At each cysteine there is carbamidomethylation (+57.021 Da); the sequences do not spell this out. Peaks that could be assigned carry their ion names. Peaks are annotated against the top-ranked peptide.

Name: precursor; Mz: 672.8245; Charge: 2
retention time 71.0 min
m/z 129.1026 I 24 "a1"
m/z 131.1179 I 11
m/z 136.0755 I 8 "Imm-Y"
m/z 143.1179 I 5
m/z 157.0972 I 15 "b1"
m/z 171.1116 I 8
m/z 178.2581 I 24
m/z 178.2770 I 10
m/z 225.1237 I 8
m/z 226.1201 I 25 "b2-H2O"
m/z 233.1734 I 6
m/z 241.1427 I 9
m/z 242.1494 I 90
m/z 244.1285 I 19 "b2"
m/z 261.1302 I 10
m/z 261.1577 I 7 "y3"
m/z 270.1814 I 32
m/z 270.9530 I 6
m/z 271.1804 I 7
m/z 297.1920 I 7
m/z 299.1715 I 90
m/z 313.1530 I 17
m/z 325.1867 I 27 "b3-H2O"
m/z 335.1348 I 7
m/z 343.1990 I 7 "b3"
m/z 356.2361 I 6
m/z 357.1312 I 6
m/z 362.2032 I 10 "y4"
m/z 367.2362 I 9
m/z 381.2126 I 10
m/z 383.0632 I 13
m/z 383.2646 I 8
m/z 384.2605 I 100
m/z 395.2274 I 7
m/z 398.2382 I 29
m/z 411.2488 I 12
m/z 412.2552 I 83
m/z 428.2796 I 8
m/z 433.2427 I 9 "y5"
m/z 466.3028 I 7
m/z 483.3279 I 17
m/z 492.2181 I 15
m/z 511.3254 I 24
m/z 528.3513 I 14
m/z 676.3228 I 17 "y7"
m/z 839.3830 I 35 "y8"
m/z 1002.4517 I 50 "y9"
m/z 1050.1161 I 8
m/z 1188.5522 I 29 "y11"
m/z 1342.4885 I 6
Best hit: [Carbamyl]-ISVYYNEATGGK (very likely)
Precursor mass error: -1.0 ppm
Cleavages seen: 8 of 11
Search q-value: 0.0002
Protein: Tubulin beta-5 chain (Tubb5, P99024)
Residues: 47-58
Order not shown by the fragments: N6-E7, G10-K12

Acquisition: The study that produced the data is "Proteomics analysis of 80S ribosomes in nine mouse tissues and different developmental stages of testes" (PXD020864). The sample comes from Mus musculus. The study profiles the protein composition of 80S monosomes purified from nine adult mouse tissues to look for tissue-specific ribosome heterogeneity. It also profiles testes at 1, 2, 3 and 4 weeks after birth to follow ribosome composition during testis development. Experimental condition: material: brain; time: adult; extract: 80S ribosome (monosome) proteins. Protein cleavage by trypsin. Run on Orbitrap Fusion Lumos, fragmented with HCD.